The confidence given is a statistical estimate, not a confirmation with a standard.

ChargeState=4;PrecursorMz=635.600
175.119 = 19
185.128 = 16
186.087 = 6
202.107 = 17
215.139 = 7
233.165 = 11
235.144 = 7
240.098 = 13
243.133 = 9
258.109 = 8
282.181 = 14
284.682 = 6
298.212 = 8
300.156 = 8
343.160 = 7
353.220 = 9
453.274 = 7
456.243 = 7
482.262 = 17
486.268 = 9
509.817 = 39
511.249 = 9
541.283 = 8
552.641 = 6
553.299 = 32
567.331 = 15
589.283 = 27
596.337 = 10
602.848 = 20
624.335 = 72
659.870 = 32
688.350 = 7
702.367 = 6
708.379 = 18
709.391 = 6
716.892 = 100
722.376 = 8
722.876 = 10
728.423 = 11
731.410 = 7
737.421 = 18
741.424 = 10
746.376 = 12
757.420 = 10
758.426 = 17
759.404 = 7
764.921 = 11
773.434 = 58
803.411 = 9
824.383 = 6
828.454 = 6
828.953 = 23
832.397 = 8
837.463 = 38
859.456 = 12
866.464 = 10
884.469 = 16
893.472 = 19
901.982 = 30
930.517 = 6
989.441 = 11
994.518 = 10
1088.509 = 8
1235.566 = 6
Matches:
- PAIAEAAIEQLNNADLGGRPIHIR: 0.99
Modifications: none
Calculated monoisotopic mass: 2538.3667 Da
Explained intensity: 70%
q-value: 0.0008
Protein match: RRM domain-containing protein (Esi_0283_0009, D8LK87)
Residues: 103-126
Organism: Ectocarpus siliculosus
Neutral mass: 2538.371 Da
Interpreted peaks: 175.119 -> y1, 453.274 -> y8++, 509.817 -> y9++, 567.331 -> y10++, 602.848 -> y11++, 659.870 -> y12++, 716.892 -> y13++, 773.434 -> y14++, 837.463 -> y15++, 901.982 -> y16++, 282.181 -> b3, 353.220 -> b4, 482.262 -> b5, 553.299 -> b6, 624.335 -> b7, 737.421 -> b8, 866.464 -> b9, 994.518 -> b10, 708.379 -> y13-NH3++, 764.921 -> y14-NH3++, 828.454 -> y15-H2O++, 828.953 -> y15-NH3++, 893.472 -> y16-NH3++, 596.337 -> a7, 185.128 -> int AI, 186.087 -> int NA, 215.139 -> int IE-CO, 240.098 -> int EQ-H2O, 243.133 -> int IE, 258.109 -> int EQ, 300.156 -> int ADL, 343.160 -> int AEAA

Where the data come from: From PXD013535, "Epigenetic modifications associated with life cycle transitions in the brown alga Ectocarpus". Biological source: Ectocarpus siliculosus. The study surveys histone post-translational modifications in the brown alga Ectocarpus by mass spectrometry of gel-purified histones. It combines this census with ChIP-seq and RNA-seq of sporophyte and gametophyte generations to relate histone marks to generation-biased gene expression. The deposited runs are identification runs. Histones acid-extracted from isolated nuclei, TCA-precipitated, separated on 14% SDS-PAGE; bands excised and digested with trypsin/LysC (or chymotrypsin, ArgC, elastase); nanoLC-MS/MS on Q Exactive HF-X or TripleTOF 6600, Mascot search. Experimental condition: strain: Ec32; material: histones from isolated nuclei; extract: acid-extracted histones, SDS-PAGE gel band, protease digest. Enzymatic digestion was performed using trypsin. Acquisition: HCD on Q Exactive HF-X.